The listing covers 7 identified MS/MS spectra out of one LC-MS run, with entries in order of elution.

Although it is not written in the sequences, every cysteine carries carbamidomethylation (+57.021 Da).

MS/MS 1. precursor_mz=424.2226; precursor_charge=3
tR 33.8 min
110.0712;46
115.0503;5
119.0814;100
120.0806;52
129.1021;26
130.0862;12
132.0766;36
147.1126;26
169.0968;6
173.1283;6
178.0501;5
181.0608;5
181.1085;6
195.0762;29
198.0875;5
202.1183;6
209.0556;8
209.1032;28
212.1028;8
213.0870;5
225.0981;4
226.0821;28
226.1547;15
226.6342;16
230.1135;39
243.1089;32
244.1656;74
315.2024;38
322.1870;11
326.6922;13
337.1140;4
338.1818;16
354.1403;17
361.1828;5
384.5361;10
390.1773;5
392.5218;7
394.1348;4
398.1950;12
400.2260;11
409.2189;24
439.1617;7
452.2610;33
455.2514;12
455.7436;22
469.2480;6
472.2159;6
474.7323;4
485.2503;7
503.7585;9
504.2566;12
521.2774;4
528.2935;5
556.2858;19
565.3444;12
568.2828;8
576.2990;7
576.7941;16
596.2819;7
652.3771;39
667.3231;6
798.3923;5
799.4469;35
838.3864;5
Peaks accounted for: y1 147.1126; y2 244.1656; y3 315.2024; y4 452.2610; y4 2+ 226.6342; y5 565.3444; y6 652.3771; y6 2+ 326.6922; y7 799.4469; y7 2+ 400.2260; y9 2+ 521.2774; b2 230.1135; b4 472.2159; y1-H2O 129.1021; y1-NH3 130.0862; y2-H2O 226.1547; y8-H2O 2+ 455.2514; y8-NH3 2+ 455.7436; y10-H2O 2+ 576.2990; y10-NH3 2+ 576.7941; b2-H2O 212.1028; b2-NH3 213.0870; a2 202.1183; AP internal 169.0968; HA-CO internal 181.1085; HA internal 209.1032; QN internal 243.1089; IHA internal 322.1870; SIH internal 338.1818; NQF internal 390.1773; SIHA internal 409.2189; FSIH internal 485.2503; imm H 110.0712; imm F 120.0806
Leading candidate: TQNQFSIHAPK 0.99
Modified residues: none
Monoisotopic mass: 1269.6466 Da
Error: -0.5 ppm
Intensity explained: 65%
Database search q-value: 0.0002
Neutral mass: 1269.646 Da

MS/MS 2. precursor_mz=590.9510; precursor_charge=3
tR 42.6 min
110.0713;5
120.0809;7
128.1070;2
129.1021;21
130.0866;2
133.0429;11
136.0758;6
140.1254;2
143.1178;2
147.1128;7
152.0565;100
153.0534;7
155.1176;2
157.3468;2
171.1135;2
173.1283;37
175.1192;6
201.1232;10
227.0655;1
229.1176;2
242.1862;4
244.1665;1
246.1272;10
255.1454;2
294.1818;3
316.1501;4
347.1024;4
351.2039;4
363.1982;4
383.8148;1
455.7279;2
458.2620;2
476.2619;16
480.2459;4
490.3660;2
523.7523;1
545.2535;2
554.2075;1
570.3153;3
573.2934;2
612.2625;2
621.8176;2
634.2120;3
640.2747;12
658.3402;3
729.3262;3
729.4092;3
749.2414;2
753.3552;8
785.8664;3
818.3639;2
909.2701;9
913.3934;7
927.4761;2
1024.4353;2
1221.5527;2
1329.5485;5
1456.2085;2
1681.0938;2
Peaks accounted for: y1 147.1128; y2 294.1818; y3 351.2039; y4 480.2459; y5 640.2747; y6 753.3552; y7 913.3934; y11 1329.5485; y12 2+ 729.3262; y13 2+ 785.8664; b2 201.1232; b7 729.4092; y1-H2O 129.1021; y1-NH3 130.0866; y8-H2O 1024.4353; a2 173.1283; CEG internal 347.1024; LKTD internal 458.2620; imm F 120.0809; imm C(cam) 133.0429
Leading candidate: TVLKTDAECLCEGFK 0.99
Modified residues: only the fixed ones
Monoisotopic mass: 1769.8328 Da
Error: -0.9 ppm
Intensity explained: 41%
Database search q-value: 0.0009
Neutral mass: 1769.831 Da

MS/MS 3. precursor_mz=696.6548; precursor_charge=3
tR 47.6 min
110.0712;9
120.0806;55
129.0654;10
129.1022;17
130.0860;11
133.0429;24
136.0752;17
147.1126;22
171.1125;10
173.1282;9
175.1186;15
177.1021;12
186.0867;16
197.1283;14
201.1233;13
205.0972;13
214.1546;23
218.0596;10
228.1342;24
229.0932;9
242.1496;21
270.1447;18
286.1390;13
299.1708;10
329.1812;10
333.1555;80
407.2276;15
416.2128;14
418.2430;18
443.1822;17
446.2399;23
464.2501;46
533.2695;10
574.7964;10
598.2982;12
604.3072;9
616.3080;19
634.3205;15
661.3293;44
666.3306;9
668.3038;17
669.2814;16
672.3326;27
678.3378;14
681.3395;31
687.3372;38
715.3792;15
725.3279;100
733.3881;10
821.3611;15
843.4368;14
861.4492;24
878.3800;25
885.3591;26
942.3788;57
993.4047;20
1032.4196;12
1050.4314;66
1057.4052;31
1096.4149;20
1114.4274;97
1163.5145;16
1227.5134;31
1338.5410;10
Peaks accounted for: y1 147.1126; y3 407.2276; y4 464.2501; y6 668.3038; y7 725.3279; y8 885.3591; y8 2+ 443.1822; y9 942.3788; y10 1057.4052; y11 1114.4274; y12 1227.5134; b2 205.0972; b3 333.1555; b4 446.2399; b5 533.2695; b6 634.3205; b7 733.3881; b8 861.4492; y1-H2O 129.1022; y1-NH3 130.0860; y6-CH4SO 604.3072; y7-CH4SO 661.3293; y8-CH4SO 821.3611; y9-CH4SO 878.3800; y10-CH4SO 993.4047; y11-CH4SO 1050.4314; y11-H2O 1096.4149; y12-CH4SO 1163.5145; y13-NH3 1338.5410; y13-H2O 2+ 669.2814; b6-H2O 616.3080; b7-H2O 715.3792; b8-H2O 843.4368; a2 177.1021; a4 418.2430; IG internal 171.1125; IS-CO internal 173.1282; GQ internal 186.0867; IS internal 201.1233; QI-CO internal 214.1546; GC internal 218.0596; VQ internal 228.1342; QI internal 242.1496; IGD internal 286.1390; GQI internal 299.1708; QIS internal 329.1812; STVQ internal 416.2128; imm F 120.0806; imm C(cam) 133.0429; imm Y 136.0752
Leading candidate: FGQISTVQIGDGCGGM(ox)GPYK 0.99
Modified residues: oxidation on M16
Monoisotopic mass: 2086.9452 Da
Error: -1.3 ppm
Intensity explained: 85%
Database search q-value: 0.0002
Neutral mass: 2086.943 Da

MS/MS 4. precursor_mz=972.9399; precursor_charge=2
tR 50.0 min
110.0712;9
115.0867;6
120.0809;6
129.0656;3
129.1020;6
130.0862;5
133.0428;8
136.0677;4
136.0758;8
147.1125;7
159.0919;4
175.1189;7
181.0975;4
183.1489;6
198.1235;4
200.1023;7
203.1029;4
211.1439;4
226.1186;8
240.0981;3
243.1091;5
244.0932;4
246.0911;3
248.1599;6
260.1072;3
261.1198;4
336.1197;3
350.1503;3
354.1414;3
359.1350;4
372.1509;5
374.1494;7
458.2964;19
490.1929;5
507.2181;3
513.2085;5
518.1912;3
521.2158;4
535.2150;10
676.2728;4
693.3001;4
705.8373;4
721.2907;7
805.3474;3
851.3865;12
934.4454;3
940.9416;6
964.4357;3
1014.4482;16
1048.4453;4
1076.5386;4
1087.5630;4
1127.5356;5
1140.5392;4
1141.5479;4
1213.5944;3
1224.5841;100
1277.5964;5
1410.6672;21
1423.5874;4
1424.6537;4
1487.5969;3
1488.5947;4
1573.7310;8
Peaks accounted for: y1 147.1125; y2 248.1599; y4 458.2964; y9 1140.5392; y10 1277.5964; y11 1424.6537; b2 246.0911; b3 374.1494; b4 521.2158; b6 805.3474; b8 1048.4453; b11 1487.5969; y1-H2O 129.1020; y1-NH3 130.0862; y9-CH4SO 1076.5386; y10-CH4SO 1213.5944; b11-CH4SO 1423.5874; precursor-CH4SO 2+ 940.9416; precursor-NH3 2+ 964.4357; imm H 110.0712; imm F 120.0809; imm Y 136.0758; imm W 159.0919; y9 isotope 1141.5479; b11 isotope 1488.5947
Leading candidate: MNQFFHGWYM(ox)EPLTK 0.98
Modified residues: oxidation on M10
Monoisotopic mass: 1943.8699 Da
Error: -2.4 ppm
Intensity explained: 30%
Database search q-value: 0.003
Neutral mass: 1943.865 Da
Looks chimeric with: GDAQYWPIYGSSNTTER/2 at m/z 972.94, with y1 175.1189; b3 244.0932; b4 372.1509; b5 535.2150; b6 721.2907; y8 851.3865; y9 1014.4482; y10 1127.5356; y11 1224.5841; y12 1410.6672; y13 1573.7310

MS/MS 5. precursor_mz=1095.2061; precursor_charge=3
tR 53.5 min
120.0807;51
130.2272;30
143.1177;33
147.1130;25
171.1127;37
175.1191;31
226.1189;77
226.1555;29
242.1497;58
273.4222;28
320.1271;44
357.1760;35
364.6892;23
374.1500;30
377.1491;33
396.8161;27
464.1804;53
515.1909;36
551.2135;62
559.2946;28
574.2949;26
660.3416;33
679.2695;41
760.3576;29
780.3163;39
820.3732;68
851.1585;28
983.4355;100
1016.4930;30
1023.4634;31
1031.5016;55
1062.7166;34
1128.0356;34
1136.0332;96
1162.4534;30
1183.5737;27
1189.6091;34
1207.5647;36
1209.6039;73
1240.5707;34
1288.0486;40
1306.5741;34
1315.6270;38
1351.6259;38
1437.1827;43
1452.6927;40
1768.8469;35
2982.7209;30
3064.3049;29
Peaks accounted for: y1 175.1191; y5 559.2946; y6 660.3416; y7 820.3732; y8 983.4355; y10 1209.6039; y12 1452.6927; y17 2+ 1023.4634; y19 2+ 1136.0332; y22 2+ 1315.6270; b2 171.1127; y20-H2O 2+ 1183.5737; a2 143.1177; NEI internal 357.1760
Leading candidate: GILQGNAM(ox)VLPKYNMNANEILYCTQGQAR 0.90
Modified residues: oxidation on M8
Monoisotopic mass: 3282.5948 Da
Error: +0.5 ppm
Intensity explained: 34%
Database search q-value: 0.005
Neutral mass: 3282.596 Da

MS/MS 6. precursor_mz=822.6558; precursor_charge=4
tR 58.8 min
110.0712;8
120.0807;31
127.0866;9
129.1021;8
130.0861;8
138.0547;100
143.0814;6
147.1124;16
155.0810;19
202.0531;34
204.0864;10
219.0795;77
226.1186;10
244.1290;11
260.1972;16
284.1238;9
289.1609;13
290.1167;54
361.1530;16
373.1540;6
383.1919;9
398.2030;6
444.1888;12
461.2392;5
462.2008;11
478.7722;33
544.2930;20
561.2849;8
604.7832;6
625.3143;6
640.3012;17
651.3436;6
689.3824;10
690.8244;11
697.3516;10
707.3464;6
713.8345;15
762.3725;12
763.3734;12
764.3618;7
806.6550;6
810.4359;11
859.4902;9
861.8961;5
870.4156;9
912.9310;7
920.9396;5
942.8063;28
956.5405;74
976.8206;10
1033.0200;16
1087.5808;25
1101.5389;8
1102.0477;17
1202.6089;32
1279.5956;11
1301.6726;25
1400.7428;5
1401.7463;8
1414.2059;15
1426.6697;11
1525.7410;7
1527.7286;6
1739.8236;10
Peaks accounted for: y1 147.1124; y2 260.1972; y5 561.2849; y6 689.3824; y8 859.4902; y9 956.5405; y9 2+ 478.7722; y10 1087.5808; y10 2+ 544.2930; y11 1202.6089; y12 1301.6726; y12 2+ 651.3436; y13 1400.7428; y19 2+ 1033.0200; y20 2+ 1101.5389; y26 3+ 942.8063; b2 219.0795; b3 290.1167; b4 361.1530; b5 462.2008; y1-H2O 129.1021; y1-NH3 130.0861; b2-CH4SO 155.0810; b3-CH4SO 226.1186; b5-CH4SO 398.2030; b5-H2O 444.1888; b17-H2O 2+ 861.8961; precursor-CH4SO 4+ 806.6550; AA internal 143.0814; AAT internal 244.1290; PAD internal 284.1238; PADV internal 383.1919; FVVD internal 461.2392; PADVIE internal 625.3143; imm H 110.0712; imm F 120.0807; y20 2+ isotope 1102.0477; y13 isotope 1401.7463
Leading candidate: AM(ox)AATPADVIEHPDAYAFVVDMPGIKGDEIK 0.99
Modified residues: oxidation on M2
Monoisotopic mass: 3286.5890 Da
Error: +1.5 ppm
Intensity explained: 65%
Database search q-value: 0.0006
From protein: (rape) hypothetical protein (DARMORV10_C09P64820.1, A0A816J642)
Neutral mass: 3286.594 Da

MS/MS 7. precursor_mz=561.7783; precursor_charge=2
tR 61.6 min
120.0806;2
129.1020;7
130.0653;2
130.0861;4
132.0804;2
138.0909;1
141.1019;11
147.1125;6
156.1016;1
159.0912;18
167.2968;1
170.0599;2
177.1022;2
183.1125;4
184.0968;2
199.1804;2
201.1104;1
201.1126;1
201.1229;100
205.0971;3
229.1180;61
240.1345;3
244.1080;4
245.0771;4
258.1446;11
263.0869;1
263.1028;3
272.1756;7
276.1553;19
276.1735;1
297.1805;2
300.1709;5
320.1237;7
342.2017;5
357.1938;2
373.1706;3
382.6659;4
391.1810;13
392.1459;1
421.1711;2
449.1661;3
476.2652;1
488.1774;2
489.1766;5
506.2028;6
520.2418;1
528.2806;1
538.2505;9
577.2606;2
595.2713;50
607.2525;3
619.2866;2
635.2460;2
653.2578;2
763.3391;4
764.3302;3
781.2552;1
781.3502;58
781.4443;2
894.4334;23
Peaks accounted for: y1 147.1125; y2 276.1553; y3 391.1810; y4 538.2505; y5 595.2713; y6 781.3502; y7 894.4334; b2 229.1180; b3 342.2017; b4 528.2806; y1-H2O 129.1020; y1-NH3 130.0861; y2-H2O 258.1446; y3-H2O 373.1706; y4-H2O 520.2418; y5-H2O 577.2606; y6-H2O 763.3391; y6-NH3 764.3302; y6-NH3 2+ 382.6659; a2 201.1229; GF-CO internal 177.1022; GF internal 205.0971; WG internal 244.1080; DE internal 245.0771; FD internal 263.1028; LW-CO internal 272.1756; LW internal 300.1709; GFD internal 320.1237; LWG internal 357.1938; FDE internal 392.1459; GFDE internal 449.1661; WGFD internal 506.2028; imm F 120.0806; imm W 159.0912
Leading candidate: DLLWGFDEK 0.99
Modified residues: none
Monoisotopic mass: 1121.5393 Da
Error: +2.4 ppm
Intensity explained: 88%
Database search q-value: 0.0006
Neutral mass: 1121.542 Da

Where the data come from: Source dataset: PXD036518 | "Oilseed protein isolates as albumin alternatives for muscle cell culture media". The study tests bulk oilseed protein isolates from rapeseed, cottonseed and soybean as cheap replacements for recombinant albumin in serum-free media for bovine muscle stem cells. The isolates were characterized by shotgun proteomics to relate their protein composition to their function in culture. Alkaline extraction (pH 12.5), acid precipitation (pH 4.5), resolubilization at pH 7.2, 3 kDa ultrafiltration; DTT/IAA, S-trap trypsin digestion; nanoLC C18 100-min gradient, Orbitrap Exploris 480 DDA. Conditions of this sample: organism: Brassica napus; material: rapeseed protein isolate; extract: alkaline extraction, acid precipitation, soluble at pH 7.2, ultrafiltration 3 kDa. Digested with trypsin. Mass spectrometer Orbitrap Exploris 480, fragmentation HCD.